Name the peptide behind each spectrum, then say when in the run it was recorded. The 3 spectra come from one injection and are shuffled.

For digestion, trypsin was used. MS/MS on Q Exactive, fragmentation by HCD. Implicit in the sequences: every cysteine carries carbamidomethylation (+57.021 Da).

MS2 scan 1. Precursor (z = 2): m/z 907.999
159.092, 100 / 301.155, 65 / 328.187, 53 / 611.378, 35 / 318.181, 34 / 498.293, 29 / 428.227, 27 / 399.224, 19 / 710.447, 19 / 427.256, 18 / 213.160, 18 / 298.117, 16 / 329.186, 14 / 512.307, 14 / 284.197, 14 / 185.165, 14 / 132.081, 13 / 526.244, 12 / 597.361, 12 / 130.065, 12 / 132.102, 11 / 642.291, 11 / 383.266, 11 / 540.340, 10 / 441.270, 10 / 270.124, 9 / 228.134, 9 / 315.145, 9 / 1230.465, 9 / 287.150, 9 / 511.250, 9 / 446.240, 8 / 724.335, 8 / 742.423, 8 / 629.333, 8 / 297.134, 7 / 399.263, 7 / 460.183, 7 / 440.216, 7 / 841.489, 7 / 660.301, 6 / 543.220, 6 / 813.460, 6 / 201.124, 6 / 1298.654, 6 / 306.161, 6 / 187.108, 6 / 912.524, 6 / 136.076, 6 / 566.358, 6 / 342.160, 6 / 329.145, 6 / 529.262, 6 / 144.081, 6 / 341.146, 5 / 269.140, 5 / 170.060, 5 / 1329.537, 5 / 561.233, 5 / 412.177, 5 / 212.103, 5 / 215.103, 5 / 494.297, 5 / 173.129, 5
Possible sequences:
1. VLDVLAVMAEQTVQWL: 0.90
Peak identities:
ion	m/z
y1+	132.10
y2+	318.18
y3+	446.24
b2+	213.16
b3+	328.19
b4+	427.26
b5+	540.34
b6+	611.38
b7+	710.45
b8+	841.49
b9+	912.52
y3-H2O+	428.23
y5-NH3+	629.33
a2+	185.17
a4+	399.26
internal-TV-CO	173.13
internal-DV-CO	187.11
internal-TV	201.12
internal-DV	215.10
internal-VQ	228.13
internal-VLA	284.20
internal-QW-CO	287.15
internal-QW	315.15
internal-AEQ	329.15
internal-VLAV	383.27
internal-DVLA	399.22
internal-LDVL	441.27
Imm-W	159.09
Retention time: 50.2 min

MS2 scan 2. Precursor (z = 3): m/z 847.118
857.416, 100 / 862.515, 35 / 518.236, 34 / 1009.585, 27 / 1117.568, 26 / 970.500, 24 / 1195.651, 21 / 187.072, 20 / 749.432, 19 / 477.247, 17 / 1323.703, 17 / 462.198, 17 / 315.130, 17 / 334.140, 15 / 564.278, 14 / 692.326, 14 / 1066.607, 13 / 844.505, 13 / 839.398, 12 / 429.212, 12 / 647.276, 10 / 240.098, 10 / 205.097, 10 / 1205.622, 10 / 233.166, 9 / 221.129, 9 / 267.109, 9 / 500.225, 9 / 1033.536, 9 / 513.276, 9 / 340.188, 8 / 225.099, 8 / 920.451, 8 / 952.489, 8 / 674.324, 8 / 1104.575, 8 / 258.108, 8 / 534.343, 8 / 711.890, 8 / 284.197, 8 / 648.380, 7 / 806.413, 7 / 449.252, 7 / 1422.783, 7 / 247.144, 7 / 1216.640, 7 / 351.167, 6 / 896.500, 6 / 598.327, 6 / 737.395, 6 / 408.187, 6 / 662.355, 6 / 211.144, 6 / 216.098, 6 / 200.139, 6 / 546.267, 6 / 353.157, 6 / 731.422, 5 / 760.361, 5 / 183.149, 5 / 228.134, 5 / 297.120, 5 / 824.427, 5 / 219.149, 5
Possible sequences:
1. GILIHNTIFGEQVFLPLEHSQF: 0.99
Peak identities:
ion	m/z
y4+	518.24
y5+	647.28
y6+	760.36
y7+	857.42
y7++	429.21
y8+	970.50
y9+	1117.57
y10+	1216.64
b3+	284.20
b5+	534.34
b6+	648.38
b7+	749.43
b8+	862.52
b9+	1009.59
b10+	1066.61
b11+	1195.65
b11++	598.33
b12+	1323.70
b12++	662.36
b13+	1422.78
b13++	711.89
y4-H2O+	500.23
y7-H2O+	839.40
y8-H2O+	952.49
y8-NH3++	477.25
b7-H2O+	731.42
b8-H2O+	844.51
internal-LP-CO	183.15
internal-GE	187.07
internal-QV-CO	200.14
internal-FG	205.10
internal-LP	211.14
internal-NT	216.10
internal-VF-CO	219.15
internal-HS	225.10
internal-QV	228.13
internal-EQ-H2O	240.10
internal-VF	247.14
internal-EQ	258.11
internal-EH	267.11
internal-GEQ-H2O	297.12
internal-GEQ	315.13
internal-FGE	334.14
internal-PLE	340.19
internal-HNT	353.16
internal-FGEQ	462.20
internal-PLEHS	564.28
Retention time: 42.5 min

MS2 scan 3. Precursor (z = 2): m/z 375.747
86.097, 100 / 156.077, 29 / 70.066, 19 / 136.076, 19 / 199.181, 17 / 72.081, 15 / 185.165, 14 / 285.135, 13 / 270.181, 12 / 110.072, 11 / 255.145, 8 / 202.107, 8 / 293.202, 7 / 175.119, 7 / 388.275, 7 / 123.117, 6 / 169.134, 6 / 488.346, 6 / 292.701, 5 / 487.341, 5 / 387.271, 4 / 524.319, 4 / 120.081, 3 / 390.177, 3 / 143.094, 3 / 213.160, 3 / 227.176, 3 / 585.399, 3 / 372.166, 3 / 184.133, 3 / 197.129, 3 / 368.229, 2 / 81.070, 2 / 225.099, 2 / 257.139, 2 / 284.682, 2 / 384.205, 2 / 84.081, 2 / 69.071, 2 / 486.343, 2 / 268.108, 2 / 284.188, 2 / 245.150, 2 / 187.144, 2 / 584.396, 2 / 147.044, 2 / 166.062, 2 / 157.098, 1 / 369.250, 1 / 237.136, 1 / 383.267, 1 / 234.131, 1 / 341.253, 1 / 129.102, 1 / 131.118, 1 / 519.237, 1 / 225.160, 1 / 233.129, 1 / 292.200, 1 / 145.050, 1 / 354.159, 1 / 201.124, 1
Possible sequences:
1. ILGVLVH: 0.85
Peak identities:
ion	m/z
y1+	156.08
y2+	255.15
y3+	368.23
y5+	524.32
b2+	227.18
b4+	383.27
y2-H2O+	237.14
a2+	199.18
internal-GV-CO	129.10
internal-GV	157.10
internal-VL-CO	185.17
internal-VL	213.16
internal-LGV	270.18
internal-GVLV	369.25
Imm-V	72.08
Imm-L/I	86.10
Imm-H	110.07
Retention time: 29.8 min